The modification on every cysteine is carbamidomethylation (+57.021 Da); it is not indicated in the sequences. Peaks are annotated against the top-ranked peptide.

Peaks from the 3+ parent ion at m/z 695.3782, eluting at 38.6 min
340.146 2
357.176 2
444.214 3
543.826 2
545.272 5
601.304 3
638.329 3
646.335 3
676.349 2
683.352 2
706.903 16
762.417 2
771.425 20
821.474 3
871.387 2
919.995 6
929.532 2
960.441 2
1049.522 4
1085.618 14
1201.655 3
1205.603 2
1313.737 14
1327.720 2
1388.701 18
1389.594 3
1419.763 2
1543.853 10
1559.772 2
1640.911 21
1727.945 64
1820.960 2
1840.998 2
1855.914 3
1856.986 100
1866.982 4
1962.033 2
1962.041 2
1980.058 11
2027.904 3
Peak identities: y(10) (1085.618), y(12) +ID (1313.737), y(13)^2 +V (706.903), y(14)^2 +E (771.425), y(15) +V (1640.911), y(16) +S (1727.945), y(17) +E (1856.986), b(3) +NIE (357.176), b(4) +S (444.214), y(14)-H2O^2 (762.417), y(17)-H2O^2 (919.995)
Possible identities:
  NIESVEVIDGSGRVVNQIR (confidence 90%)
Elemental formula: C87H150N28O31 | Precursor mass error: +5.1 ppm | Bond coverage: 7 of 18 | Protein: T9SS C-terminal target domain-containing protein (D1632_04965, A0A3M7LFJ5) | Protein positions: 755-773 | Residues the ladder does not order: N1-I2, I8-D9, G10-R19

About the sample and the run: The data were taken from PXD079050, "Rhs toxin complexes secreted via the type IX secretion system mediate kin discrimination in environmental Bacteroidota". Species: Chryseobacterium nematophagum. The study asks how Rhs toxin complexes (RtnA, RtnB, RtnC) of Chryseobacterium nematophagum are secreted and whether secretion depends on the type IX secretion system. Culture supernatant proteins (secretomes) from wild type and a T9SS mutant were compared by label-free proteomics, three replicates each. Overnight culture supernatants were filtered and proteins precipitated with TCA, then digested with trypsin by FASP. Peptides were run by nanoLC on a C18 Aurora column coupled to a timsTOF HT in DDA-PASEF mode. Conditions of this sample: material: culture supernatant (secreted proteins); genotype: wild type; time: overnight culture; extract: TCA precipitation. enzyme=trypsin. MS/MS acquired on timsTOF HT.